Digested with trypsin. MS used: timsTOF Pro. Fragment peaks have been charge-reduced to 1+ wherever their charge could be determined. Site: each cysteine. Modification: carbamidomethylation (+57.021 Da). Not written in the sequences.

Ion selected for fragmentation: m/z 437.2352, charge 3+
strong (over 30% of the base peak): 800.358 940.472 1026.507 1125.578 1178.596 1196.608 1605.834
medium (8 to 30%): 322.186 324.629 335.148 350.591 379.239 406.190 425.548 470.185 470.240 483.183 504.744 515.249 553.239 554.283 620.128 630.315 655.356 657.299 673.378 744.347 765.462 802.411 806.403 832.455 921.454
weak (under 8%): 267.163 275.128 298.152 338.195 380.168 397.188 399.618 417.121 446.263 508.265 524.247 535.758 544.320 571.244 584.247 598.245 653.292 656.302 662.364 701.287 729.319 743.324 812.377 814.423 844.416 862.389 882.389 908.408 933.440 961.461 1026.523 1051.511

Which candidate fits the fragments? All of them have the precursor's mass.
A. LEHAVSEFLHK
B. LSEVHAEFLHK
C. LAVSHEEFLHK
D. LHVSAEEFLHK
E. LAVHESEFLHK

Final answer: C, LAVSHEEFLHK. Matched fragment ions of the b and y series: 4 for A, 4 for B, 8 for C, 5 for D and 6 for E.

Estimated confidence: 0.99
Annotation:
1196.608  y10
1125.578  y9
1178.596  y10-H2O
1026.507  y8
802.411  y6
673.378  y5
921.454  y7-H2O
470.240  y7++
483.183  internal-SHEE
554.283  y9-H2O++
504.744  y8-H2O++
655.356  y5-H2O
544.320  y4
1026.523  b9